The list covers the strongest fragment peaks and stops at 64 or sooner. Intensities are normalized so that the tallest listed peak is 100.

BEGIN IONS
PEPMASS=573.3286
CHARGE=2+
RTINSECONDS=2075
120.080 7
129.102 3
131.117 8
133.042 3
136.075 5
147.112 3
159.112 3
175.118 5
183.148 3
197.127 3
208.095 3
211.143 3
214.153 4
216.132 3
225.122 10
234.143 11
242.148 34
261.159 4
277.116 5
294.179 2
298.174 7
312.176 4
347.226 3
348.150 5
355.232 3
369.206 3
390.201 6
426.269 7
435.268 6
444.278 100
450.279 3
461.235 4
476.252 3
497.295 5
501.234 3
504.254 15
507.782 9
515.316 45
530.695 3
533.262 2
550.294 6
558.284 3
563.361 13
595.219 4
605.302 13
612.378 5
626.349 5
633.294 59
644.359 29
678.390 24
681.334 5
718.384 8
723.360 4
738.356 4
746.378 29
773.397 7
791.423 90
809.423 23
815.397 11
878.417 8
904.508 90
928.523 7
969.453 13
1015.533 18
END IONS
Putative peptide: LQIFEAPLSK
Conf.: 99%
PTMs: none
Elemental formula: C54H88N12O15
Precursor error: -5.7 ppm
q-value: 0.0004
Peak assignments:
120.080  immonium F
129.102  y1-H2O
147.112  y1
183.148  internal-PL-CO
211.143  internal-PL
214.153  a2
216.132  y2-H2O
225.122  b2-NH3
234.143  y2
242.148  b2
261.159  internal-IF
277.116  internal-FE
298.174  internal-PLS
347.226  y3
355.232  b3
390.201  internal-IFE
426.269  y4-H2O
444.278  y4
461.235  internal-IFEA
507.782  y9-H2O++
515.316  y5
626.349  y6-H2O
644.359  y6
791.423  y7
904.508  y8
1015.533  y9-NH3

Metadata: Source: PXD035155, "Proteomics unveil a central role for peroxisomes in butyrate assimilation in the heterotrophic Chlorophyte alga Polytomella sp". The sample was taken from Polytomella sp. SAG 198.80. Experimental condition: strain: SAG 198.80; material: cells; medium: HAP medium with acetate (1 gC/L); time: exponential growth phase. Proteolytic enzyme: trypsin. Instrument for these spectra: Q Exactive HF.